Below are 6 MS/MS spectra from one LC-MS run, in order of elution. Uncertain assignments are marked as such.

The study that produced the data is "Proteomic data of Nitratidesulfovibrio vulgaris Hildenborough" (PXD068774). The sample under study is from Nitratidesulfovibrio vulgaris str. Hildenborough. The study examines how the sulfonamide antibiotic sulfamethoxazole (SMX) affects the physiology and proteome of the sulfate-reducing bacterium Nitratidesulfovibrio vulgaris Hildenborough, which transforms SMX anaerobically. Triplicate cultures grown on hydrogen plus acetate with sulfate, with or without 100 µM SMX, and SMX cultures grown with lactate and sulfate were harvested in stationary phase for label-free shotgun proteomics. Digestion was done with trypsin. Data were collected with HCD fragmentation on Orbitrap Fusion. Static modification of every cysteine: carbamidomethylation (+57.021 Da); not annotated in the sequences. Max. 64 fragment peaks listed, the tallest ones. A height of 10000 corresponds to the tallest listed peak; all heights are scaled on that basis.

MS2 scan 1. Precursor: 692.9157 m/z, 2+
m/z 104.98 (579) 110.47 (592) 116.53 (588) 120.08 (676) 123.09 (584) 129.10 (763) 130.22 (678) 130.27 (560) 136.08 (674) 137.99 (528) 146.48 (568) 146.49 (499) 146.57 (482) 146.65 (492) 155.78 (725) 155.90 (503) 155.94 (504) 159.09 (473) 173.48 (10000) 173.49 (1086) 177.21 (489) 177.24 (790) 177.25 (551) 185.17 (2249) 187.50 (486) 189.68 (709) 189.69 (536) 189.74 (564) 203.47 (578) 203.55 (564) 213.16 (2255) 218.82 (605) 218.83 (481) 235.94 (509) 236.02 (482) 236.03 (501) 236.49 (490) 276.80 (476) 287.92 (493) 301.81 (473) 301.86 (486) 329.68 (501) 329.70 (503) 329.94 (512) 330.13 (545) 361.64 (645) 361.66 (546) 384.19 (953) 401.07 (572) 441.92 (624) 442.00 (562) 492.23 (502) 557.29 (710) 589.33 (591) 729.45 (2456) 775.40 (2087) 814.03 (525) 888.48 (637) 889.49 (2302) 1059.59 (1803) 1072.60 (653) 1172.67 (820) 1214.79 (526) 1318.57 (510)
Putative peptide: LVLGLCPTLAVTK (0.90)
What each peak is:
m/z 104.98 (579) [?] 110.47 (592) [?] 116.53 (588) [?] 120.08 (676) [?] 123.09 (584) [?] 129.10 (763) [y1-H2O] 130.22 (678) [?] 130.27 (560) [?] 136.08 (674) [?] 137.99 (528) [?] 146.48 (568) [?] 146.49 (499) [?] 146.57 (482) [?] 146.65 (492) [?] 155.78 (725) [?] 155.90 (503) [?] 155.94 (504) [?] 159.09 (473) [?] 173.48 (10000) [?] 173.49 (1086) [?] 177.21 (489) [?] 177.24 (790) [?] 177.25 (551) [?] 185.17 (2249) [a2] 187.50 (486) [?] 189.68 (709) [?] 189.69 (536) [?] 189.74 (564) [?] 203.47 (578) [?] 203.55 (564) [?] 213.16 (2255) [b2] 218.82 (605) [?] 218.83 (481) [?] 235.94 (509) [?] 236.02 (482) [?] 236.03 (501) [?] 236.49 (490) [?] 276.80 (476) [?] 287.92 (493) [?] 301.81 (473) [?] 301.86 (486) [?] 329.68 (501) [?] 329.70 (503) [?] 329.94 (512) [?] 330.13 (545) [?] 361.64 (645) [?] 361.66 (546) [?] 384.19 (953) [?] 401.07 (572) [?] 441.92 (624) [?] 442.00 (562) [?] 492.23 (502) [?] 557.29 (710) [?] 589.33 (591) [?] 729.45 (2456) [y7] 775.40 (2087) [?] 814.03 (525) [?] 888.48 (637) [?] 889.49 (2302) [y8] 1059.59 (1803) [y10] 1072.60 (653) [?] 1172.67 (820) [y11] 1214.79 (526) [?] 1318.57 (510) [?]

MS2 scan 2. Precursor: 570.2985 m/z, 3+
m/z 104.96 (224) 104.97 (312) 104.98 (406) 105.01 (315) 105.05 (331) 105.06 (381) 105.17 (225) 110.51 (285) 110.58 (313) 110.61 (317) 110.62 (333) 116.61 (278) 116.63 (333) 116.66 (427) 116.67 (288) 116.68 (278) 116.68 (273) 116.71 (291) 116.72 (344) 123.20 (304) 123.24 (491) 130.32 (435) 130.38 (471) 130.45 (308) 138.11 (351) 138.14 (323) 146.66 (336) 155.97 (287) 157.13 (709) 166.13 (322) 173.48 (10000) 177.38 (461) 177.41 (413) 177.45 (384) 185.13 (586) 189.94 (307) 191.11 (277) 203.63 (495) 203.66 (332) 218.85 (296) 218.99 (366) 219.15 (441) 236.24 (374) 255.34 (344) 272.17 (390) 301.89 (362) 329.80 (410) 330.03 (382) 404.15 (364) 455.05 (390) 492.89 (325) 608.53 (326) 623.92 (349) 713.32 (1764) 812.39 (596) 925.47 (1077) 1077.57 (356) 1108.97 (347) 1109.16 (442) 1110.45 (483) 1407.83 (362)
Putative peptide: ALISGADGVLVSGCHPR (0.90)
What each peak is:
m/z 104.96 (224) [?] 104.97 (312) [?] 104.98 (406) [?] 105.01 (315) [?] 105.05 (331) [?] 105.06 (381) [?] 105.17 (225) [?] 110.51 (285) [?] 110.58 (313) [?] 110.61 (317) [?] 110.62 (333) [?] 116.61 (278) [?] 116.63 (333) [?] 116.66 (427) [?] 116.67 (288) [?] 116.68 (278) [?] 116.68 (273) [?] 116.71 (291) [?] 116.72 (344) [?] 123.20 (304) [?] 123.24 (491) [?] 130.32 (435) [?] 130.38 (471) [?] 130.45 (308) [?] 138.11 (351) [?] 138.14 (323) [?] 146.66 (336) [?] 155.97 (287) [?] 157.13 (709) [a2] 166.13 (322) [?] 173.48 (10000) [?] 177.38 (461) [?] 177.41 (413) [?] 177.45 (384) [?] 185.13 (586) [b2] 189.94 (307) [?] 191.11 (277) [?] 203.63 (495) [?] 203.66 (332) [?] 218.85 (296) [?] 218.99 (366) [?] 219.15 (441) [?] 236.24 (374) [?] 255.34 (344) [?] 272.17 (390) [y2] 301.89 (362) [?] 329.80 (410) [?] 330.03 (382) [?] 404.15 (364) [?] 455.05 (390) [?] 492.89 (325) [?] 608.53 (326) [?] 623.92 (349) [?] 713.32 (1764) [y6] 812.39 (596) [y7] 925.47 (1077) [y8] 1077.57 (356) [?] 1108.97 (347) [?] 1109.16 (442) [?] 1110.45 (483) [?] 1407.83 (362) [?]

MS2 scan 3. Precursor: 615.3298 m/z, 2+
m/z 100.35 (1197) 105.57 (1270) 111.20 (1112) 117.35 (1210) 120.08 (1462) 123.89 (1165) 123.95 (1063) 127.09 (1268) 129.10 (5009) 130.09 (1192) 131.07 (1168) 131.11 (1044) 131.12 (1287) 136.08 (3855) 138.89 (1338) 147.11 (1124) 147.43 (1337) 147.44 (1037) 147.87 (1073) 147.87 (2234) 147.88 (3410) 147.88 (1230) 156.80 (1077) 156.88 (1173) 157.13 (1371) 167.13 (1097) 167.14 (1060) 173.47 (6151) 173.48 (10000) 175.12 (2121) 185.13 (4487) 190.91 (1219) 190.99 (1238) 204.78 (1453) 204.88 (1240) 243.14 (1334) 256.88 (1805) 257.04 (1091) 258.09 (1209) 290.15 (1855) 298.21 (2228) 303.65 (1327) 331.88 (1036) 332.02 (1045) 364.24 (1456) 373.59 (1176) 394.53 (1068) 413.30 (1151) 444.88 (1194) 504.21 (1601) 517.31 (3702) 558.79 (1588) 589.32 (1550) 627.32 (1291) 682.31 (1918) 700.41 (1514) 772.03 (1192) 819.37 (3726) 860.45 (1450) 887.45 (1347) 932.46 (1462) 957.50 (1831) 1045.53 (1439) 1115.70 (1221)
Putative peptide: IALLHYADGEK (0.99)
What each peak is:
m/z 100.35 (1197) [?] 105.57 (1270) [?] 111.20 (1112) [?] 117.35 (1210) [?] 120.08 (1462) [?] 123.89 (1165) [?] 123.95 (1063) [?] 127.09 (1268) [?] 129.10 (5009) [y1-H2O] 130.09 (1192) [y1-NH3] 131.07 (1168) [?] 131.11 (1044) [?] 131.12 (1287) [?] 136.08 (3855) [immonium Y] 138.89 (1338) [?] 147.11 (1124) [y1] 147.43 (1337) [?] 147.44 (1037) [?] 147.87 (1073) [?] 147.87 (2234) [?] 147.88 (3410) [?] 147.88 (1230) [?] 156.80 (1077) [?] 156.88 (1173) [?] 157.13 (1371) [a2] 167.13 (1097) [?] 167.14 (1060) [?] 173.47 (6151) [?] 173.48 (10000) [?] 175.12 (2121) [?] 185.13 (4487) [b2] 190.91 (1219) [?] 190.99 (1238) [?] 204.78 (1453) [?] 204.88 (1240) [?] 243.14 (1334) [?] 256.88 (1805) [?] 257.04 (1091) [?] 258.09 (1209) [?] 290.15 (1855) [?] 298.21 (2228) [b3] 303.65 (1327) [?] 331.88 (1036) [?] 332.02 (1045) [?] 364.24 (1456) [internal LLH] 373.59 (1176) [?] 394.53 (1068) [?] 413.30 (1151) [?] 444.88 (1194) [?] 504.21 (1601) [?] 517.31 (3702) [?] 558.79 (1588) [y10²⁺] 589.32 (1550) [?] 627.32 (1291) [?] 682.31 (1918) [y6] 700.41 (1514) [?] 772.03 (1192) [?] 819.37 (3726) [y7] 860.45 (1450) [?] 887.45 (1347) [?] 932.46 (1462) [y8] 957.50 (1831) [?] 1045.53 (1439) [y9] 1115.70 (1221) [?]

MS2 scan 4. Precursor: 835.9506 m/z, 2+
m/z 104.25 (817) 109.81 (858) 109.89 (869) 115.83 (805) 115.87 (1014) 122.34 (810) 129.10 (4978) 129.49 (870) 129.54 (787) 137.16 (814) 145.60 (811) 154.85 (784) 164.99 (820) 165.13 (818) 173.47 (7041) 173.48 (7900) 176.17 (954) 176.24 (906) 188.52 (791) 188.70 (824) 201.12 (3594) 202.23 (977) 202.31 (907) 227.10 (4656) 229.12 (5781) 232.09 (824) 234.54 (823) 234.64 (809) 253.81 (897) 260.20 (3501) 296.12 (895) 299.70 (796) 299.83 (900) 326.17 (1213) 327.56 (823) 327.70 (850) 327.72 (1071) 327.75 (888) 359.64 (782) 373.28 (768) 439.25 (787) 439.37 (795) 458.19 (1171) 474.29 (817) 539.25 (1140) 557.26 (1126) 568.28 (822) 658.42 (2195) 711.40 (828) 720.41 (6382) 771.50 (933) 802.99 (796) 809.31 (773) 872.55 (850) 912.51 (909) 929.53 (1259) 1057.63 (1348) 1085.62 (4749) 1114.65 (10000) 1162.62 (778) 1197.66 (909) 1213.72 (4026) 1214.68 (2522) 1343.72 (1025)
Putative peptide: EVVEEGVQDIVDLVK (0.90)
What each peak is:
m/z 104.25 (817) [?] 109.81 (858) [?] 109.89 (869) [?] 115.83 (805) [?] 115.87 (1014) [?] 122.34 (810) [?] 129.10 (4978) [y1-H2O] 129.49 (870) [?] 129.54 (787) [?] 137.16 (814) [?] 145.60 (811) [?] 154.85 (784) [?] 164.99 (820) [?] 165.13 (818) [?] 173.47 (7041) [?] 173.48 (7900) [?] 176.17 (954) [?] 176.24 (906) [?] 188.52 (791) [?] 188.70 (824) [?] 201.12 (3594) [a2] 202.23 (977) [?] 202.31 (907) [?] 227.10 (4656) [?] 229.12 (5781) [b2] 232.09 (824) [?] 234.54 (823) [?] 234.64 (809) [?] 253.81 (897) [?] 260.20 (3501) [?] 296.12 (895) [?] 299.70 (796) [?] 299.83 (900) [?] 326.17 (1213) [?] 327.56 (823) [?] 327.70 (850) [?] 327.72 (1071) [?] 327.75 (888) [?] 359.64 (782) [?] 373.28 (768) [?] 439.25 (787) [?] 439.37 (795) [?] 458.19 (1171) [?] 474.29 (817) [y4] 539.25 (1140) [?] 557.26 (1126) [?] 568.28 (822) [?] 658.42 (2195) [?] 711.40 (828) [?] 720.41 (6382) [?] 771.50 (933) [?] 802.99 (796) [?] 809.31 (773) [?] 872.55 (850) [?] 912.51 (909) [y8-NH3] 929.53 (1259) [y8] 1057.63 (1348) [?] 1085.62 (4749) [y10] 1114.65 (10000) [?] 1162.62 (778) [?] 1197.66 (909) [y11-NH3] 1213.72 (4026) [?] 1214.68 (2522) [y11] 1343.72 (1025) [y12]

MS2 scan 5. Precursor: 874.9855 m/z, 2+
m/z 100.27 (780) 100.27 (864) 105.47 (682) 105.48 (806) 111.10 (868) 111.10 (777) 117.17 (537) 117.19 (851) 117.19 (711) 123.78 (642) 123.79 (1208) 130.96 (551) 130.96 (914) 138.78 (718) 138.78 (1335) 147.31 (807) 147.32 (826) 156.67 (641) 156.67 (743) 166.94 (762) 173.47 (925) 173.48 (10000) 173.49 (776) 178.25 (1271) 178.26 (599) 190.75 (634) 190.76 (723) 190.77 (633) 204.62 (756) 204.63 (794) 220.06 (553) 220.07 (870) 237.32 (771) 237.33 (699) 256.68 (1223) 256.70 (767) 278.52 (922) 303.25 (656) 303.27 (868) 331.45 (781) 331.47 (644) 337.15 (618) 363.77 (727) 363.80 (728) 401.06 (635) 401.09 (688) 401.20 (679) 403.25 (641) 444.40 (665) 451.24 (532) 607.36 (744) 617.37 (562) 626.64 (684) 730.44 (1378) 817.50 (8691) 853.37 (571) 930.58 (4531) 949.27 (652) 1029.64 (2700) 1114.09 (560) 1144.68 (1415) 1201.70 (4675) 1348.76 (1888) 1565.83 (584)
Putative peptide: IADTFGDVLPIGVIYR (0.90)
What each peak is:
m/z 100.27 (780) [?] 100.27 (864) [?] 105.47 (682) [?] 105.48 (806) [?] 111.10 (868) [?] 111.10 (777) [?] 117.17 (537) [?] 117.19 (851) [?] 117.19 (711) [?] 123.78 (642) [?] 123.79 (1208) [?] 130.96 (551) [?] 130.96 (914) [?] 138.78 (718) [?] 138.78 (1335) [?] 147.31 (807) [?] 147.32 (826) [?] 156.67 (641) [?] 156.67 (743) [?] 166.94 (762) [?] 173.47 (925) [?] 173.48 (10000) [?] 173.49 (776) [?] 178.25 (1271) [?] 178.26 (599) [?] 190.75 (634) [?] 190.76 (723) [?] 190.77 (633) [?] 204.62 (756) [?] 204.63 (794) [?] 220.06 (553) [?] 220.07 (870) [?] 237.32 (771) [?] 237.33 (699) [?] 256.68 (1223) [?] 256.70 (767) [?] 278.52 (922) [?] 303.25 (656) [?] 303.27 (868) [?] 331.45 (781) [?] 331.47 (644) [?] 337.15 (618) [?] 363.77 (727) [?] 363.80 (728) [?] 401.06 (635) [?] 401.09 (688) [?] 401.20 (679) [b4] 403.25 (641) [?] 444.40 (665) [?] 451.24 (532) [?] 607.36 (744) [y5] 617.37 (562) [?] 626.64 (684) [?] 730.44 (1378) [?] 817.50 (8691) [y7] 853.37 (571) [?] 930.58 (4531) [y8] 949.27 (652) [?] 1029.64 (2700) [y9] 1114.09 (560) [?] 1144.68 (1415) [y10] 1201.70 (4675) [y11] 1348.76 (1888) [y12] 1565.83 (584) [?]

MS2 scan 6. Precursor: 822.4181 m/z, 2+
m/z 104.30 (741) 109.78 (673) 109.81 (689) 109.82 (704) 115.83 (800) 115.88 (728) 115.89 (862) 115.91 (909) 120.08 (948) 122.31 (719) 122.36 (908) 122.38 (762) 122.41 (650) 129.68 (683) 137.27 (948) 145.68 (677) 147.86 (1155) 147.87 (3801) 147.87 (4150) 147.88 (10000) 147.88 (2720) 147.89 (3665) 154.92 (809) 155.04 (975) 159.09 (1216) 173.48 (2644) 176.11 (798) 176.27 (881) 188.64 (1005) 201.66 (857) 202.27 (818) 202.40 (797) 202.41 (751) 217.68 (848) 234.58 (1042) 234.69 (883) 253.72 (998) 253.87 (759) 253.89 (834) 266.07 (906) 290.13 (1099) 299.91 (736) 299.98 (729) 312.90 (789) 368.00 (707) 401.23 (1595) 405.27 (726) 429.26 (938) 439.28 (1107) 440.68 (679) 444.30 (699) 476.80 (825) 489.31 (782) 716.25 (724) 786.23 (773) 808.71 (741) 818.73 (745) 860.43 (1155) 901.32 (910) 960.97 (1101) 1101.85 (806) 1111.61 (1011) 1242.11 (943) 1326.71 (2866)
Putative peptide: WMGGTLTNFFTIQK (0.60)
What each peak is:
m/z 104.30 (741) [?] 109.78 (673) [?] 109.81 (689) [?] 109.82 (704) [?] 115.83 (800) [?] 115.88 (728) [?] 115.89 (862) [?] 115.91 (909) [?] 120.08 (948) [immonium F] 122.31 (719) [?] 122.36 (908) [?] 122.38 (762) [?] 122.41 (650) [?] 129.68 (683) [?] 137.27 (948) [?] 145.68 (677) [?] 147.86 (1155) [?] 147.87 (3801) [?] 147.87 (4150) [?] 147.88 (10000) [?] 147.88 (2720) [?] 147.89 (3665) [?] 154.92 (809) [?] 155.04 (975) [?] 159.09 (1216) [immonium W] 173.48 (2644) [?] 176.11 (798) [?] 176.27 (881) [?] 188.64 (1005) [?] 201.66 (857) [?] 202.27 (818) [?] 202.40 (797) [?] 202.41 (751) [?] 217.68 (848) [?] 234.58 (1042) [?] 234.69 (883) [?] 253.72 (998) [?] 253.87 (759) [?] 253.89 (834) [?] 266.07 (906) [?] 290.13 (1099) [a2] 299.91 (736) [?] 299.98 (729) [?] 312.90 (789) [?] 368.00 (707) [?] 401.23 (1595) [?] 405.27 (726) [?] 429.26 (938) [?] 439.28 (1107) [?] 440.68 (679) [?] 444.30 (699) [?] 476.80 (825) [?] 489.31 (782) [y4] 716.25 (724) [?] 786.23 (773) [?] 808.71 (741) [?] 818.73 (745) [?] 860.43 (1155) [?] 901.32 (910) [?] 960.97 (1101) [?] 1101.85 (806) [?] 1111.61 (1011) [y9] 1242.11 (943) [?] 1326.71 (2866) [y12]